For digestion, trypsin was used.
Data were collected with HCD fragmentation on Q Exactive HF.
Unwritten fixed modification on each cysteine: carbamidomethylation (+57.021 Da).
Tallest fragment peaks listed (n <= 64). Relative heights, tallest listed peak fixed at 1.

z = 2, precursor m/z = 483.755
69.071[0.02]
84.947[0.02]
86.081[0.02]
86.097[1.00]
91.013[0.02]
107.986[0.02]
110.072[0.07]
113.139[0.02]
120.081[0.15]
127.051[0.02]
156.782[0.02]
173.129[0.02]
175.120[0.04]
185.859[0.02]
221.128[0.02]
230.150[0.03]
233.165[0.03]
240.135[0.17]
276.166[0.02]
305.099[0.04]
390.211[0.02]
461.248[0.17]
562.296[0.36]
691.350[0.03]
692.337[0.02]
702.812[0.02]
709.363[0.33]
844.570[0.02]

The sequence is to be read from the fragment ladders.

Precursor m/z 483.755 at 2+ works out to 965.495 Da neutral mass.

y ladder, read from the C-terminal end, beginning with water plus a proton (19.018):
y1 175.120: +156.102 = R
y2 276.166: +101.046 = T
y3 390.211: +114.045 = N
y4 461.248: +71.037 = A
y5 562.296: +101.048 = T
y6 709.363: +147.067 = F
Remaining mass between the last y ion and MH+: 257.14 = a gap that may be E + K, or R + T (this step gives no order)

The steps fix [gap 257.14]FTANTR, where a mass stands for residues that they leave open.

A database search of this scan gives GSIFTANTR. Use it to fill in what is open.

The gap of 257.14 is GSI, calculated 257.138.
Its calculated mass is 965.493 Da, and the precursor gives 965.495.

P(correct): 0.99
Fragment matches: imm(L/I) 86.10, imm(F) 120.08, b2-H2O 127.05, y1 175.12, a3 230.15, b3-H2O 240.14, y2 276.17, y3 390.21, y4 461.25, y5 562.30, b7 691.35, y6-NH3 692.34, y6 709.36